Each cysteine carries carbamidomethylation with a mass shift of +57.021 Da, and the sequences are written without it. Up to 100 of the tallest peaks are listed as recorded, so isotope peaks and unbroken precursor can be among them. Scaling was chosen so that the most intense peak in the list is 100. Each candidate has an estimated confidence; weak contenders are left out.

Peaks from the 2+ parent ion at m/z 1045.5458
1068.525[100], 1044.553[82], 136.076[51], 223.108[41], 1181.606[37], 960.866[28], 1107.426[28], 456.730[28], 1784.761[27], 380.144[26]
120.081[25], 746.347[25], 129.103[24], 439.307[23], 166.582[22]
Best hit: SYELGVLFLPSAFGLDSFK, 60%
Neutral mass: 2089.077 Da
Fragment matches:
- 120.081: immonium F
- 129.103: y1-H2O
- 136.076: immonium Y
- 223.108: a2
- 380.144: b3
- 1068.525: y10
- 1181.606: y11

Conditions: The sample analysed here came from Homo sapiens. Sample conditions: strain: MCF7; material: whole cell lysate; extract: affinity pull-down on immobilised UNC0965 (biotinylated UNC0638). Protease used: trypsin. Spectrometer: Q Exactive. Multiply charged fragments may be listed at their singly charged m/z, since the data were charge-deconvoluted.